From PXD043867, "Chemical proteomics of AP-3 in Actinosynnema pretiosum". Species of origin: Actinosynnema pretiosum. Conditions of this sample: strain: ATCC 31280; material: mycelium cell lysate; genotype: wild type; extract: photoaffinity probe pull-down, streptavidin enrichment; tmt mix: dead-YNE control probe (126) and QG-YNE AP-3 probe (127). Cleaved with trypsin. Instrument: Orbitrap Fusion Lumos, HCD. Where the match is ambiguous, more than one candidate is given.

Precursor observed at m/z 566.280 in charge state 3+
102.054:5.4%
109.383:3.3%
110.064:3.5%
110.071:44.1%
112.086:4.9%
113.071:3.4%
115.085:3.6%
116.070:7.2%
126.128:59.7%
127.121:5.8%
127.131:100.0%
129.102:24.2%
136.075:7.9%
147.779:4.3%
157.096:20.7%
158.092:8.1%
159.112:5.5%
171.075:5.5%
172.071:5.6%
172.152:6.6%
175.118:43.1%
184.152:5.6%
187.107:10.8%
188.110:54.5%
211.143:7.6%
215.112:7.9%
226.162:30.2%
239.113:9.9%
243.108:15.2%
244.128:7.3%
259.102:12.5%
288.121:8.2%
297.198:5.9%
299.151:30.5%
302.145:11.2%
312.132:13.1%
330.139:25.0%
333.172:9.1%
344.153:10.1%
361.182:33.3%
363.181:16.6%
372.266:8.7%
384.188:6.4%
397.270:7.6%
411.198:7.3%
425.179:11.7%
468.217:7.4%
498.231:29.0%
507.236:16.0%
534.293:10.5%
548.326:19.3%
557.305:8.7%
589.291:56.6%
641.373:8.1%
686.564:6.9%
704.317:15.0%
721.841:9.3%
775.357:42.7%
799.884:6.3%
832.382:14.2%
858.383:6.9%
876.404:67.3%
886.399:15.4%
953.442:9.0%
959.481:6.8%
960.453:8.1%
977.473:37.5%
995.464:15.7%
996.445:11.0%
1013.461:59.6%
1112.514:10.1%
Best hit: VGVSGGGAVHTADVEGER - high
Modifications: none | Formula: C69H113N23O27 | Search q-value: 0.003 | Protein match: biotin carboxylase (KCV87_34620, A0AA45R489) | Residues: 527-544 | Protein's organism: Actinosynnema pretiosum | Neutral mass: 1695.818 Da | Order not fixed by the main ion series: V1-G2, V3-V9, V14-E15, G16-E17
Fragment annotation: {"175.118": "y1", "361.182": "y3", "589.291": "y5", "704.317": "y6", "775.357": "y7", "876.404": "y8", "1013.461": "y9", "507.236": "y9²⁺", "157.096": "b2", "158.092": "y1-NH3", "344.153": "y3-NH3", "858.383": "y8-H2O", "996.445": "y9-NH3", "498.231": "y9-H2O²⁺", "129.102": "a2", "159.112": "internal VS-CO", "172.071": "internal GGG", "187.107": "internal VS", "239.113": "internal HT", "243.108": "internal GGGA", "244.128": "internal GVS", "259.102": "internal SGGG", "425.179": "internal HTAD", "102.054": "immonium E", "110.071": "immonium H", "112.086": "immonium R-NH3"}